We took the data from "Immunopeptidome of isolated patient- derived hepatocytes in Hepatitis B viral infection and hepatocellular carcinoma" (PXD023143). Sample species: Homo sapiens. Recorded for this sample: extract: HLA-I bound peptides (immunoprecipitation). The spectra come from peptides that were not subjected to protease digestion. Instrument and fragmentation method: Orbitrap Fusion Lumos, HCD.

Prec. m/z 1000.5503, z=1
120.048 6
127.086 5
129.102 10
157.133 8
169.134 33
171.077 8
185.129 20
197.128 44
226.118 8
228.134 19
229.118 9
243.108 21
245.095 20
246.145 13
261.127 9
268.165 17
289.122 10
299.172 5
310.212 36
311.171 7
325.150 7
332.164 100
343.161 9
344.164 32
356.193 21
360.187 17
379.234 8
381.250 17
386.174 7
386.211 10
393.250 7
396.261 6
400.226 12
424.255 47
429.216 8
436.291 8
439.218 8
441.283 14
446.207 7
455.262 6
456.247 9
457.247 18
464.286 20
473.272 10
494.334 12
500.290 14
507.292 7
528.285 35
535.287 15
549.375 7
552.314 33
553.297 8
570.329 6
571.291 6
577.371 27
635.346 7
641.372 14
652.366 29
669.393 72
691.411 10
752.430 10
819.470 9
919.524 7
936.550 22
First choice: ALM(+15.99)PVLNQV - 0.99
Molecular formula: C44H77N11O13S | Calculated monoisotopic mass: 999.5423 Da | Share of listed intensity explained: 63% | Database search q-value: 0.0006 | From protein: Exosome complex component MTR3 (EXOSC6, Q5RKV6) | Location: 214-222
Ions assigned:
b3 332.164
y6 669.393
internal-PVLN 424.255
internal-PVL 310.212
b5 528.285
internal-PVLNQ 552.314
internal-M(+15.99)PV 344.164
y6-NH3 652.366
b6-CH4SO 577.371
prec-CH4SO 936.550
internal-LNQ 356.193
b5-CH4SO 464.286
b2 185.129
y2-H2O 228.134
internal-LM(+15.99)PV 457.247
b3-CH4SO 268.165
y3 360.187
b6 641.372
a5 500.290
y2 246.145
b7-CH4SO 691.411
y7-CH4SO 752.430
y4 473.272
b8-CH4SO 819.470
y4-NH3 456.247
a2 157.133
b4 429.216
y4-H2O 455.262